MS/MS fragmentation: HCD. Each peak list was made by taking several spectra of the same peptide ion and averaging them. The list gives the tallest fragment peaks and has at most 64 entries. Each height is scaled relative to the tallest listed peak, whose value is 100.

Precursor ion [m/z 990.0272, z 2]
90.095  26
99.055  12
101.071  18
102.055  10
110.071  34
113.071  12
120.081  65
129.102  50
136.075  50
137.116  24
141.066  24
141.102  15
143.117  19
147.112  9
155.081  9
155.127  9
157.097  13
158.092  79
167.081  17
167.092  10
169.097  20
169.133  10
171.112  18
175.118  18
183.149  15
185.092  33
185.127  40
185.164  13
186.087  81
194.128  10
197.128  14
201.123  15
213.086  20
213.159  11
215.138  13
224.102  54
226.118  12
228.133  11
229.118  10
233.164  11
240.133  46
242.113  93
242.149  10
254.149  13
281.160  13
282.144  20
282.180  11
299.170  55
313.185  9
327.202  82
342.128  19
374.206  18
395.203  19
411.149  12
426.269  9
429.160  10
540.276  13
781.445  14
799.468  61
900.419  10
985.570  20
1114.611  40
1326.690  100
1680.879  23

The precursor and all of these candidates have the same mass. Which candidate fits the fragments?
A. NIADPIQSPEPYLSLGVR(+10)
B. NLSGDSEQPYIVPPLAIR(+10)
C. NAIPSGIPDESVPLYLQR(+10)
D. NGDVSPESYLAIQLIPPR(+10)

C, that is, NAIPSGIPDESVPLYLQR(+10). Looking at matched b and y ions, we get 4 for A, 2 for B, 11 for C and 2 for D.

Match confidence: near certain
Fragment assignments: 101.071 immonium Q, 102.055 immonium E, 136.075 immonium Y, 158.092 a2, 185.127 y1, 186.087 b2, 224.102 internal-PSG-H2O, 242.113 internal-PSG, 281.160 b3-H2O, 282.144 b3-NH3, 282.180 internal-AIP, 299.170 b3, 313.185 y2, 342.128 internal-PDE, 374.206 internal-PLY, 426.269 y3, 429.160 internal-PDES, 540.276 b6, 799.468 y6, 985.570 y8, 1114.611 y9, 1326.690 y11, 1680.879 y15